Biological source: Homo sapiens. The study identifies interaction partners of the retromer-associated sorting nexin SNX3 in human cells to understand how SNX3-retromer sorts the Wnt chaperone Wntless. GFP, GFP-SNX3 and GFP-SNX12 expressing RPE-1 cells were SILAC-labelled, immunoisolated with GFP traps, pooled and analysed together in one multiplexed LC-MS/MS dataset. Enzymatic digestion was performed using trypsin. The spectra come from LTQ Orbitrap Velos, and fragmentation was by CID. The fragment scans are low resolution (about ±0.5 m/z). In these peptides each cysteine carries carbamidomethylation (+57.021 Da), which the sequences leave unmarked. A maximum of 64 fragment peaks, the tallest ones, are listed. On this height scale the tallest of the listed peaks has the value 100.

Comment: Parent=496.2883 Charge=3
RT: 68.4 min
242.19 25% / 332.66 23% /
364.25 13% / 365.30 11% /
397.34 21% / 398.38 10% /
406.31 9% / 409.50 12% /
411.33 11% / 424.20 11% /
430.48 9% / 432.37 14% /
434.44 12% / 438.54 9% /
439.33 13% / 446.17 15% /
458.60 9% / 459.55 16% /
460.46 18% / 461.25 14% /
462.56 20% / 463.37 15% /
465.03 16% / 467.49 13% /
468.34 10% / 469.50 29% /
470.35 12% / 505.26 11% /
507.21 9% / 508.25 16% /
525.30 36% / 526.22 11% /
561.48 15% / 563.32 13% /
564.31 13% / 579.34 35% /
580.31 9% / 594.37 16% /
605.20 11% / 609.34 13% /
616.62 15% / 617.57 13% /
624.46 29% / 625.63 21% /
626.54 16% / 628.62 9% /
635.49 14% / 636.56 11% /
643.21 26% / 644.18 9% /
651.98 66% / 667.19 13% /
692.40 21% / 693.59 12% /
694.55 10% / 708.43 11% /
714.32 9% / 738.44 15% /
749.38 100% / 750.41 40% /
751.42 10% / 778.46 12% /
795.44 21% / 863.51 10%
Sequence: ALK(+8)EEIGNVQLEK(+8) (0.99)
PTMs: a heavy SILAC label on K3 and a heavy SILAC label on K13
Molecular formula: C52[13C]12H111N13[15N]4O22
Monoisotopic mass: 1485.8374 Da
Matched intensity: 42%
Bond coverage: 8 of 12
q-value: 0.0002
Protein: Kinectin (KTN1, Q86UP2)
Protein positions: 840-852
Ions assigned: 749.38 is b7; 651.98 is y11++; 750.41 is b7 M+1; 525.30 is y4; 579.34 is b5; 624.46 is y5; 397.34 is y3; 795.44 is y7; 692.40 is b6; 508.25 is y4-NH3; 738.44 is y6; 432.37 is b8++; 693.59 is b6 M+1; 708.43 is y12++; 526.22 is y4 M+1; 863.51 is b8; 580.31 is b5 M+1